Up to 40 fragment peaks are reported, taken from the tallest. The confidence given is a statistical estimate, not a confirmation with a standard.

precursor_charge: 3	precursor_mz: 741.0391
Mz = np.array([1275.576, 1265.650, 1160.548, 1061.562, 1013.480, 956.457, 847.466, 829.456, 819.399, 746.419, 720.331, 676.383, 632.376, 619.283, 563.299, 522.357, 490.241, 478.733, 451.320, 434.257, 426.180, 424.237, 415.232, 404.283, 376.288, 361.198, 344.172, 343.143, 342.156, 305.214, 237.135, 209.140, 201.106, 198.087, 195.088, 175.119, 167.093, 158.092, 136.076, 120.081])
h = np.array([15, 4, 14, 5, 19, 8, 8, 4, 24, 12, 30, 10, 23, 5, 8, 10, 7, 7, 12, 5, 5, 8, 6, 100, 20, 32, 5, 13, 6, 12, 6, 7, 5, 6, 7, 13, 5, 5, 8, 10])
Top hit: (+304.21)-VPMNTVDFGHVTEEWR (0.99)
Modified residues: a TMTpro tag on the N-terminus
Theoretical neutral mass: 2220.0958 Da
Precursor mass error: -0.2 ppm
Bonds covered: 14 of 15
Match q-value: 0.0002
Observed mass: 2220.095 Da
Residues the ladder does not order: P2-M3
Assignments: 120.081 [Imm-F], 158.092 [y1-NH3], 167.093 [internal GH-CO], 175.119 [y1], 195.088 [internal GH], 209.140 [internal HV-CO], 237.135 [internal HV], 305.214 [intact tag], 342.156 [internal FGH], 343.143 [internal PMN], 344.172 [y2-NH3], 361.198 [y2], 376.288 [a1], 404.283 [b1], 478.733 [y7(2+)], 490.241 [y3], 619.283 [y4], 632.376 [b3], 720.331 [y5], 746.419 [b4], 819.399 [y6], 829.456 [b5-H2O], 847.466 [b5], 956.457 [y7], 1013.480 [y8], 1061.562 [b7], 1160.548 [y9], 1265.650 [b9], 1275.576 [y10]

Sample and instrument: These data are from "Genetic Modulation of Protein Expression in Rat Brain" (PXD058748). The sample originates from Rattus norvegicus. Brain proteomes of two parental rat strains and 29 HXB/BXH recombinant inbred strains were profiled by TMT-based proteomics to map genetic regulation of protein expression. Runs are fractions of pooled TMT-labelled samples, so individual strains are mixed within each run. The protease here was trypsin. MS instrument: Orbitrap Fusion | fragmentation: HCD.